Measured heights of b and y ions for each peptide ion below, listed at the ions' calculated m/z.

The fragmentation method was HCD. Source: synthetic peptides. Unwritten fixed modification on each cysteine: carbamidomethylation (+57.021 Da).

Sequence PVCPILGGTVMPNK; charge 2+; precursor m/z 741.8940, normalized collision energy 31
147.113	174	y1
197.128	567	b2
261.156	72	y2
357.159	783	b3
358.208	626	y3
489.249	208	y4
567.296	98	b5
643.833	375	y12^2+
680.380	89	b6
803.408	416	y8
895.471	59	b9
916.492	301	y9
1126.629	999	y11
1286.660	303	y12

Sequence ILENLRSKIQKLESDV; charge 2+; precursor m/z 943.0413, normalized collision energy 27
227.175	50	b2
530.306	112	y9^2+
562.272	79	y5
662.409	289	b11^2+
690.367	177	y6
718.951	497	b12^2+
765.436	101	y13^2+
783.472	673	b13^2+
818.425	97	y7
826.988	297	b14^2+
884.502	999	b15^2+
886.499	60	y15^2+
931.509	90	y8
954.573	123	b8
1067.657	209	b9
1195.716	122	b10
1323.811	113	b11

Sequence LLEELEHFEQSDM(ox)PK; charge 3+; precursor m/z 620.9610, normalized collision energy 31
147.113	142	y1
227.175	567	b2
244.166	356	y2
356.218	61	b3
391.201	134	y3
485.261	44	b4
506.228	47	y4
567.748	272	y9^2+
593.260	114	y5
632.269	86	y10^2+
688.811	163	y11^2+
721.319	130	y6
753.332	273	y12^2+
809.359	270	b13^2+
817.854	999	y13^2+
850.361	98	y7
864.446	46	b7
874.396	410	y14^2+
997.430	135	y8
1134.488	98	y9
1263.531	39	y10

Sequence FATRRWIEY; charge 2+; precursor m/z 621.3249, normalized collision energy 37
182.081	999	y1
219.113	507	b2
316.685	644	b5^2+
409.725	404	b6^2+
461.748	69	y6^2+
466.267	365	b7^2+
476.262	155	b4
530.788	726	b8^2+
547.791	85	y8^2+
632.363	218	b5
766.388	256	y5

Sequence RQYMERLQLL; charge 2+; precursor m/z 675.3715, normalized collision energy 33
132.102	375	y1
245.186	312	y2
432.711	651	b6^2+
553.282	498	b8^2+
579.271	557	b4
609.824	685	b9^2+
708.313	659	b5
1065.576	999	y8
1193.635	982	y9

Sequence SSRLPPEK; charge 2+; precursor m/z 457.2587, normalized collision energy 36
147.113	605	y1
175.071	31	b2
271.158	999	b5^2+
319.685	118	b6^2+
331.172	404	b3
373.208	199	y3
444.257	843	b4
470.261	139	y4
541.309	145	b5
767.405	426	b7

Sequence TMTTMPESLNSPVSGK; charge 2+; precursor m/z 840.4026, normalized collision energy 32
147.113	60	y1
204.134	37	y2
233.095	339	b2
291.166	135	y3
334.143	117	b3
435.191	77	b4
487.287	279	y5
557.791	133	y11^2+
566.231	35	b5
574.320	137	y6
623.311	24	y12^2+
688.362	97	y7
801.446	47	y8
888.479	134	y9
1017.521	46	y10
1114.574	999	y11
1245.614	97	y12
1346.662	59	y13
1447.710	67	y14

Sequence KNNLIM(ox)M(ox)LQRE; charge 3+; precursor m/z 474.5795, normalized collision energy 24
148.060	201	y1
216.614	9	y3^2+
235.640	15	b4^2+
243.145	39	b2
273.156	48	y4^2+
292.182	186	b5^2+
304.162	259	y2
346.673	154	y5^2+
357.188	212	b3
365.699	568	b6^2+
420.191	999	y6^2+
432.220	819	y3
439.217	301	b7^2+
470.272	789	b4
476.733	264	y7^2+
495.759	27	b8^2+
533.275	30	y8^2+
545.304	533	y4
583.356	663	b5
590.297	13	y9^2+
637.839	108	b10^2+
692.340	584	y5
730.392	152	b6
839.375	373	y6
877.427	91	b7
952.459	9	y7
990.511	16	b8

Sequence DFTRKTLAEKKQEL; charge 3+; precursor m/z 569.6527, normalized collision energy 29
132.102	576	y1
261.145	154	y2
263.103	283	b2
323.200	253	y5^2+
375.201	507	b6^2+
387.721	120	y6^2+
389.203	142	y3
423.240	699	y7^2+
431.743	455	b7^2+
467.261	294	b8^2+
479.782	419	y8^2+
517.298	612	y4
530.306	336	y9^2+
531.783	283	b9^2+
595.830	594	b10^2+
645.393	503	y5
648.346	631	b5
659.878	648	b11^2+
672.404	115	y11^2+
722.928	978	y12^2+
723.907	999	b12^2+
749.394	218	b6
774.436	666	y6
788.428	794	b13^2+
796.462	122	y13^2+
845.473	821	y7
862.478	209	b7
933.515	108	b8
958.557	226	y8
1062.558	150	b9

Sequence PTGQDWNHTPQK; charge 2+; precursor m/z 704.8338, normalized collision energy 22
199.108	77	b2
372.224	999	y3
384.188	121	b4
473.272	443	y4
499.215	456	b5
605.784	481	y10^2+
610.331	122	y5
631.781	228	b11^2+
656.307	325	y11^2+
724.374	225	y6
910.453	325	y7
936.396	380	b8
1025.480	80	y8
1037.443	583	b9
1210.560	220	y10

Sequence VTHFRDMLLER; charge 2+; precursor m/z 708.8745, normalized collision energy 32
175.119	999	y1
201.123	60	b2
304.162	82	y2
338.182	184	b3
417.246	60	y3
444.213	82	b7^2+
485.251	39	b4
500.755	109	b8^2+
530.330	34	y4
540.287	75	y8^2+
557.297	31	b9^2+
608.816	142	y9^2+
621.819	57	b10^2+
641.352	76	b5
659.340	90	y10^2+
661.370	420	y5
756.379	329	b6
776.397	199	y6
887.419	59	b7
1000.503	153	b8
1113.587	125	b9
1216.625	39	y9
1242.630	387	b10

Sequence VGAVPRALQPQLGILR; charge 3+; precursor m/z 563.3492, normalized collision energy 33
157.097	251	b2
175.119	244	y1
228.134	451	b3
288.203	65	y2
327.203	62	b4
398.756	170	y7^2+
401.287	35	y3
458.309	223	y4
571.393	230	y5
681.422	999	y12^2+
730.957	140	y13^2+
764.478	59	b8
766.475	306	y14^2+
794.986	800	y15^2+
796.504	464	y7
892.536	260	b9